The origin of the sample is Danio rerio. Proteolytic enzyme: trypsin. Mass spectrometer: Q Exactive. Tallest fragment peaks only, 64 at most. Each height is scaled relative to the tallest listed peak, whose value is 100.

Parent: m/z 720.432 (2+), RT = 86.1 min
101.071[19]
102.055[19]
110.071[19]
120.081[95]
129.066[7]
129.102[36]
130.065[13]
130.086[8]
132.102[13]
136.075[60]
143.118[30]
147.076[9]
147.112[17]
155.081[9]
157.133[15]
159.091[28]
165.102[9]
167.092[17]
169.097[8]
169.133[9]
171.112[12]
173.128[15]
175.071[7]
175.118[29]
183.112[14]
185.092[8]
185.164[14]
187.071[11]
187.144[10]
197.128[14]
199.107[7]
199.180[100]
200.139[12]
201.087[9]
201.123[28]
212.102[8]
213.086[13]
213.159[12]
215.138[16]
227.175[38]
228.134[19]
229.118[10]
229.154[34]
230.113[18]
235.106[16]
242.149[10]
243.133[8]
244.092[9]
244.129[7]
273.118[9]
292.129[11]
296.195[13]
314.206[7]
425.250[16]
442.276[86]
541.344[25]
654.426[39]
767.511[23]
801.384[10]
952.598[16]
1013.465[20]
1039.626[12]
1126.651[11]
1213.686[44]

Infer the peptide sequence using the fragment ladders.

Precursor record: m/z 720.432 | charge 2+ | neutral mass 1438.849 Da.

For the y series, read from the C-terminus and start from water plus a proton (19.018):
y1 175.118: +156.100 = R
y ion 442.276: +267.158 = a gap that this step does not resolve
y ion 541.344: +99.068 = V
y ion 654.426: +113.082 = L/I
y ion 767.511: +113.085 = L/I
y ion 952.598: +185.087 = a gap that fits A + N, or G + Q (order open)
y ion 1039.626: +87.028 = S
y ion 1126.651: +87.025 = S
y ion 1213.686: +87.035 = S
MH+ exceeds the last y ion by 226.17, corresponding to tentatively L/I + L/I

With a proton (1.007) as the starting point, the b ladder from the N-terminus reads:
b2 227.175: +226.168 = tentatively L/I + L/I
b3 314.206: +87.031 = S

Together the steps give [gap 226.168]SSS[gap 185.087]LLV[gap 267.158]R, with each open stretch written as its mass. Any L could be I.

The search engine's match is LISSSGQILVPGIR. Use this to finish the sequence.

226.168 = LI (calculated 226.168)
185.087 = GQ (calculated 185.080)
267.158 = PGI (calculated 267.158)
The whole peptide comes to 1438.851 Da, against 1438.849 measured.

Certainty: 99%
Annotated peaks: 101.07 (imm. Q) | 175.12 (y(1)) | 199.18 (a(2)) | 227.18 (b(2)) | 273.12 (internal-SGQ) | 296.20 (b(3)-H2O) | 314.21 (b(3)) | 425.25 (y(4)-NH3) | 442.28 (y(4)) | 541.34 (y(5)) | 654.43 (y(6)) | 767.51 (y(7)) | 952.60 (y(9)) | 1039.63 (y(10)) | 1126.65 (y(11)) | 1213.69 (y(12))